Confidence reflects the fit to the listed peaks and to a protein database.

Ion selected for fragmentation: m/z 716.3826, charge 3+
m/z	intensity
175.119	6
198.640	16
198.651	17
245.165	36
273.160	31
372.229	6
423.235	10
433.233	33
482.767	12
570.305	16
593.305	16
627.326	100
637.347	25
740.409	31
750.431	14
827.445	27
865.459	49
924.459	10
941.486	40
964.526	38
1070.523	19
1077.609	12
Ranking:
1. [Delta:H(2)C(2)]-VFVQHIDVLENSLGFTFR: 0.85
Theoretical neutral mass: 2146.1211 Da; Mass error: +2.3 ppm; Backbone bonds with an ion: 14 of 17; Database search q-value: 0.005; Protein's organism: Rattus norvegicus; Order not shown by the fragments: V1-F2, Q4-H5, T16-F17
Fragment matches:
  627.326 y5
  865.459 b7
  941.486 y8
  964.526 b8
  245.165 a2
  433.233 b7 2+
  273.160 b2
  740.409 y6
  827.445 y7
  637.347 b5
  1070.523 y9
  570.305 y4
  750.431 b6
  1077.609 b9
  482.767 b8 2+
  423.235 y3
  924.459 y8-NH3
  372.229 b3
  175.119 y1

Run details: The sample was obtained from Rattus norvegicus. For digestion, trypsin was used.